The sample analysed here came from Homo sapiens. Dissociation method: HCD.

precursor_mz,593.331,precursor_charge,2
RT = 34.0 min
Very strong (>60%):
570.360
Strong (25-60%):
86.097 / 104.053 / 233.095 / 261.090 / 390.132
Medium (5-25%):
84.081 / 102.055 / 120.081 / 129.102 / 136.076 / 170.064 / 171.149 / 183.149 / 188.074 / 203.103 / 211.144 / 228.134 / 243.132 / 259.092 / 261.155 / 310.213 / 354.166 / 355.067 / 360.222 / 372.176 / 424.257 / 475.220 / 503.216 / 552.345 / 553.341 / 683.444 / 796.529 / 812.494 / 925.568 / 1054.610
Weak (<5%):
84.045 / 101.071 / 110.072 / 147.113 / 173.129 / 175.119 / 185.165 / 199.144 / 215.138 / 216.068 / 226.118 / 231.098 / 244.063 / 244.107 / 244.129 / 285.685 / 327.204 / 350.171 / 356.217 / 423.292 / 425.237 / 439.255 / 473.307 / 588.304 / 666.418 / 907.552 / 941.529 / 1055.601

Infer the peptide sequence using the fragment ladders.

The precursor ion (m/z 593.331, charge 2+) has a neutral mass of 1184.647 Da.

y series read C-terminus first; origin at water plus a proton (19.018):
y1 147.113: +128.095 = K
y2 261.155: +114.042 = N
y3 360.222: +99.067 = V
y4 473.307: +113.085 = L/I
y5 570.360: +97.053 = P
y6 683.444: +113.084 = L/I
y7 796.529: +113.085 = L/I
y8 925.568: +129.039 = E
y9 1054.610: +129.042 = E
Last y -> MH+ (whole peptide): 131.04 = M

b ladder, starting at 1.007 for a proton, read from the N-terminus:
b2 261.090: +260.083 = possibly E + M (order not shown)
b3 390.132: +129.042 = E
b4 503.216: +113.084 = L/I

The matching peptide is MEELIPLVNK; 1184.647 Da is its calculated mass. The mass differences alone cannot distinguish L from I.

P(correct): 0.99
Ion assignments: E-H2O immonium 84.045; K-NH3 immonium 84.081; L/I immonium 86.097; E immonium 102.055; M immonium 104.053; y1-H2O 129.102; y1 147.113; internal IP-CO 183.149; internal IP 211.144; internal EL-CO 215.138; internal EE-CO 231.098; a2 233.095; internal EL 243.132; y2-NH3 244.129; internal EE 259.092; b2 261.090; y2 261.155; y5++ 285.685; internal PLV 310.213; internal LVN 327.204; internal EEL-H2O 354.166; internal ELI 356.217; y3 360.222; internal EEL 372.176; b3 390.132; internal PLVN 424.257; y4 473.307; a4 475.220; b4 503.216; y5 570.360; y6-NH3 666.418; y6 683.444; y7 796.529; y8-H2O 907.552; y8 925.568; y9 1054.610